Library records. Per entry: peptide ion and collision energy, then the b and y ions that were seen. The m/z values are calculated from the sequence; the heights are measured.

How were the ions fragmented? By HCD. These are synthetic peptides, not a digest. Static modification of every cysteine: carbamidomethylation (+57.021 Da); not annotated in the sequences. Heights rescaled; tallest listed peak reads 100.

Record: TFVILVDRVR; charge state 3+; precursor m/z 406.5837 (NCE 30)
175.119   9 = y1+
215.648   13 = y3++
249.123   14 = b2+
274.187   2 = y2+
322.696   3 = y5++
348.192   1 = b3+
379.238   16 = y6++
430.288   6 = y3+
435.780   45 = y7++
485.314   100 = y8++
545.315   2 = y4+
558.848   20 = y9++
644.384   3 = y5+
757.468   5 = y6+

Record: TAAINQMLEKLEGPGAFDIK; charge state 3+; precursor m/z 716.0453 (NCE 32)
147.113   20 = y1+
173.092   100 = b2+
244.129   98 = b3+
260.197   56 = y2+
357.213   8 = b4+
374.205   10 = y7++
375.224   13 = y3+
402.716   4 = y8++
471.256   2 = b5+
522.292   14 = y4+
550.792   2 = b10++
587.827   8 = y11++
593.329   7 = y5+
599.315   3 = b6+
650.351   9 = y6+
652.348   6 = y12++
700.366   2 = b13++
708.890   10 = y13++
730.355   4 = b7+
747.404   29 = y7+
774.411   18 = y14++
804.425   65 = y8+
838.440   7 = y15++
843.439   3 = b8+
886.456   3 = b17++
895.461   55 = y16++
933.468   33 = y9+
952.003   20 = y17++
972.482   5 = b9+
987.522   44 = y18++
1023.040   4 = y19++
1046.552   26 = y10+
1100.577   3 = b10+
1174.647   14 = y11+
1213.661   1 = b11+
1303.689   13 = y12+
1342.703   2 = b12+
1416.773   10 = y13+
1547.814   4 = y14+

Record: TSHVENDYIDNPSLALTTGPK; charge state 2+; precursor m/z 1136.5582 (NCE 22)
326.146   33 = b3+
425.214   67 = b4+
783.327   33 = b7+
984.572   67 = y10+
1042.518   100 = y19++
1059.474   33 = b9+
1098.615   67 = y11+
1174.501   67 = b10+
1213.642   67 = y12+
1288.544   33 = b11+

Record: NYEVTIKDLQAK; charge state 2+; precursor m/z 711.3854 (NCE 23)
147.113   16 = y1+
218.150   24 = y2+
278.114   76 = b2+
346.208   5 = y3+
407.156   70 = b3+
458.777   4 = y8++
459.293   46 = y4+
506.225   32 = b4+
508.311   21 = y9++
572.832   63 = y10++
574.320   24 = y5+
602.814   3 = b10++
607.272   16 = b5+
638.333   5 = b11++
654.364   35 = y11++
702.414   87 = y6+
720.356   9 = b6+
815.499   28 = y7+
848.451   3 = b7+
916.546   100 = y8+
963.478   33 = b8+
1015.615   56 = y9+
1076.562   9 = b9+
1144.657   48 = y10+
1204.621   15 = b10+
1275.658   15 = b11+

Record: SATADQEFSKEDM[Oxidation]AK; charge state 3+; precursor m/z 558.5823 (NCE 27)
147.113   1 = y1+
159.076   25 = b2+
260.124   6 = b3+
365.185   2 = y3+
412.695   1 = y7++
480.212   1 = y4+
486.229   3 = y8++
550.750   2 = y9++
609.255   3 = y5+
614.779   10 = y10++
672.293   42 = y11++
707.811   47 = y12++
737.350   1 = y6+
758.335   100 = y13++
793.854   5 = y14++
824.382   3 = y7+
971.450   2 = y8+

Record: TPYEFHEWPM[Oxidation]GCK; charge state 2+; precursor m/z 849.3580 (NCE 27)
147.113   8 = y1+
199.108   14 = b2+
307.143   10 = y2+
362.171   18 = b3+
364.165   26 = y3+
491.214   47 = b4+
511.200   3 = y4+
530.721   4 = y8++
604.255   13 = y9++
608.253   100 = y5+
638.282   18 = b5+
668.776   14 = y10++
750.308   66 = y11++
775.341   18 = b6+
794.332   53 = y6+
798.834   65 = y12++
904.384   47 = b7+
923.375   36 = y7+
1060.434   50 = y8+
1090.463   53 = b8+
1207.502   35 = y9+
1334.551   7 = b10+
1336.545   19 = y10+
1391.573   4 = b11+
1499.608   17 = y11+

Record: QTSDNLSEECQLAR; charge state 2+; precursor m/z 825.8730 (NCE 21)
175.119   16 = y1+
230.114   16 = b2+
246.156   21 = y2+
359.240   12 = y3+
432.173   5 = b4+
487.299   9 = y4+
546.215   5 = b5+
610.290   5 = y10++
647.329   21 = y5+
659.299   14 = b6+
711.320   12 = y12++
746.332   2 = b7+
761.844   5 = y13++
776.372   30 = y6+
875.374   2 = b8+
905.415   33 = y7+
992.447   100 = y8+
1004.417   5 = b9+
1105.531   16 = y9+
1219.574   12 = y10+
1334.600   7 = y11+
1405.590   2 = b12+
1421.633   21 = y12+
1476.627   5 = b13+

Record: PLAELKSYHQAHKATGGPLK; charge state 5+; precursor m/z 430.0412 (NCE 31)
147.113   100 = y1+
179.128   4 = y3++
211.144   56 = b2+
260.197   19 = y2+
282.181   34 = b3+
286.674   2 = y6++
357.250   18 = y3+
386.240   11 = y8++
389.877   9 = b10+++
411.224   51 = b4+
414.271   13 = y4+
415.567   25 = y12+++
451.753   5 = b8++
454.769   18 = y9++
469.921   8 = y13+++
471.293   44 = y5+
490.288   18 = y10++
498.932   18 = y14+++
520.282   10 = b9++
524.308   12 = b5+
541.630   13 = y15+++
572.340   44 = y6+
579.325   11 = y16+++
597.316   37 = b17+++
622.339   6 = y17+++
622.847   13 = y12++
643.377   34 = y7+
646.018   14 = y18+++
688.359   5 = b12++
704.378   9 = y13++
747.894   14 = y14++
771.472   16 = y8+

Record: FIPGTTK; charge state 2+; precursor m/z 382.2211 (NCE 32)
147.113   7 = y1+
248.160   17 = y2+
252.145   31 = y5++
261.160   7 = b2+
349.208   9 = y3+
406.230   20 = y4+
503.282   100 = y5+
616.366   1 = y6+

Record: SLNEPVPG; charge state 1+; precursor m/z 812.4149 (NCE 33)
173.092   100 = y2+
201.123   14 = b2+
315.166   24 = b3+
369.213   19 = y4+
444.209   42 = b4+
498.256   12 = y5+
541.262   15 = b5+
640.330   22 = b6+

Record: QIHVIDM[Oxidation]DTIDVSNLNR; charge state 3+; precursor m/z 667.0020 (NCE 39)
175.119   22 = y1+
242.150   8 = b2+
289.162   9 = y2+
379.209   32 = b3+
402.246   10 = y3+
478.277   18 = b4+
516.289   19 = y4+
535.253   2 = b9++
591.361   10 = b5+
603.321   67 = y5+
702.389   49 = y6+
706.388   9 = b6+
817.416   100 = y7+
853.424   6 = b7+
930.500   28 = y8+
968.451   3 = b8+
1031.548   3 = y9+
1069.498   2 = b9+